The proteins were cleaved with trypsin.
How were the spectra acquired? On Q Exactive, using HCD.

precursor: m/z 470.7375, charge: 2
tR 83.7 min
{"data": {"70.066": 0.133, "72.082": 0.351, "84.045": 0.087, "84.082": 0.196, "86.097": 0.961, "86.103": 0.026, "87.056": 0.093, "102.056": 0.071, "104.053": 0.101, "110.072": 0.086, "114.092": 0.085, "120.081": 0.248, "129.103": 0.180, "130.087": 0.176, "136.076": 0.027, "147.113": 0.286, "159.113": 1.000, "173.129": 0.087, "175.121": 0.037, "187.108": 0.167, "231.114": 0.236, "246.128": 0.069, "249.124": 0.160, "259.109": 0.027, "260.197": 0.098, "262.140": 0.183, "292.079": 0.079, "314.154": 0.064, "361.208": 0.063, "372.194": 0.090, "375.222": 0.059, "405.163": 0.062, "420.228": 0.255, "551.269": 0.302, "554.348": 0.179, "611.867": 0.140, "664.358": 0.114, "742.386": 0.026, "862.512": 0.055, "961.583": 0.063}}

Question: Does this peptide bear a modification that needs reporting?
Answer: Yes. The peptide carries the following: carbamidomethylation on C5.

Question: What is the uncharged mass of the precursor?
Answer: It comes to 939.460 Da, via (m/z − 1.00728) × 2.

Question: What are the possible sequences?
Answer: EFLMC(cam)LK (confidence 0.99)

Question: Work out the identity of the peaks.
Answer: imm E-H2O (84.045) | imm K-NH3 (84.082) | imm L/I (86.097) | a(1) (102.056) | imm M (104.053) | imm F (120.081) | y(1)-H2O (129.103) | y(1)-NH3 (130.087) | y(1) (147.113) | a(2) (249.124) | b(2)-H2O (259.109) | y(2) (260.197) | internal MC(cam) (292.079) | b(3)-H2O (372.194) | internal LMC(cam) (405.163) | y(3) (420.228) | y(4) (551.269) | y(5) (664.358)

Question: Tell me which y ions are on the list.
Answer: y1, y2, y3, y4 and y5.

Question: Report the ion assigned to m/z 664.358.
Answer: The peak at m/z 664.358 is y(5): the last 5 residues (LMCLK), charge 1+.